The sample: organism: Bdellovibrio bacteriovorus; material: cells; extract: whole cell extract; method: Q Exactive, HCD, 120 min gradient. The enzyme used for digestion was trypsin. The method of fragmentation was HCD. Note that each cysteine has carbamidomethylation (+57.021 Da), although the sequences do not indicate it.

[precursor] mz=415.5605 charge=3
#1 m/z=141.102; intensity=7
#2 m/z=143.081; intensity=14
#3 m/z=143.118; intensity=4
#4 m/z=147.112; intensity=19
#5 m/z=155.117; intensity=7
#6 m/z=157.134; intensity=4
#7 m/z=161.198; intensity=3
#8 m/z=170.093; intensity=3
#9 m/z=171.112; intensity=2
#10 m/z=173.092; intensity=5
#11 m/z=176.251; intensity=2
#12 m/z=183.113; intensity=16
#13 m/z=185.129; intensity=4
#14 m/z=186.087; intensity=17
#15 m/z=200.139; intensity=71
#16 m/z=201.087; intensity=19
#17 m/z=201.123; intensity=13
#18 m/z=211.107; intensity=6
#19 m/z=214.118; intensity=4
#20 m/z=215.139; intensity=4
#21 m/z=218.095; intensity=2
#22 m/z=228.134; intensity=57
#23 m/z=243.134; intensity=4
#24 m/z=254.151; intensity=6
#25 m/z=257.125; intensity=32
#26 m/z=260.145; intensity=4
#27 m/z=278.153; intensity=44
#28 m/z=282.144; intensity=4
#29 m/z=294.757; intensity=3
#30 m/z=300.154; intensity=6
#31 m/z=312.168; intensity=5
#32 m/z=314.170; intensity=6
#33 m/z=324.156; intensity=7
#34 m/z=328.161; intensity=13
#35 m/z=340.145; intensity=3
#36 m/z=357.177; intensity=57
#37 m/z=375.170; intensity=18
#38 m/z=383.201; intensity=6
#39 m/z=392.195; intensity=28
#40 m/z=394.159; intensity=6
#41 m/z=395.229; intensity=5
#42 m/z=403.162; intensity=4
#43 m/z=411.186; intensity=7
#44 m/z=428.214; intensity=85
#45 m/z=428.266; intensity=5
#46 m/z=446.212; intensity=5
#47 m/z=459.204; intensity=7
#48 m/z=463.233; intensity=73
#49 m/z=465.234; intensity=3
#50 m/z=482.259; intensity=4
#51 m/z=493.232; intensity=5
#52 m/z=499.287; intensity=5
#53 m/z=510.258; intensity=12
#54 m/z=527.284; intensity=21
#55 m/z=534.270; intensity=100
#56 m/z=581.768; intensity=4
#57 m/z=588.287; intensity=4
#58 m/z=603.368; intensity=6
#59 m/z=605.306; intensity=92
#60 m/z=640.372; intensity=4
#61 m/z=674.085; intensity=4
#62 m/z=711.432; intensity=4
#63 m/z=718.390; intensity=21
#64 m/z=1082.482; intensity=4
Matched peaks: 143.08: int AA, 143.12: int AV-CO, 147.11: y1, 157.13: int LA-CO, 171.11: int AV, 173.09: int EA-CO, 185.13: int LA, 186.09: int AN, 200.14: a2, 201.09: int EA, 211.11: b2-NH3, 214.12: int AAA, 215.14: int IE-CO, 228.13: b2, 243.13: int IE, 257.13: int AAN, 260.15: y2-H2O, 278.15: y2, 282.14: int EAV-H2O, 300.15: int EAV, 314.17: int IEA, 328.16: int AAAN, 357.18: b3, 375.17: y3-NH3, 392.20: y3, 411.19: b4-NH3, 428.21: b4, 463.23: y4, 499.29: a5, 510.26: b5-NH3, 527.28: b5, 534.27: y5, 605.31: y6, 640.37: b6, 718.39: y7
Suggested sequence: NIEAVLAAANMK
Probability correct: 99%
PTMs: none
Molecular formula: C53H93N15O17S
Calculated mass: 1243.6595 Da
Precursor mass error: +0.2 ppm
Explained intensity: 85%
Bonds covered: 10 of 11
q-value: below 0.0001
Observed mass: 1243.660 Da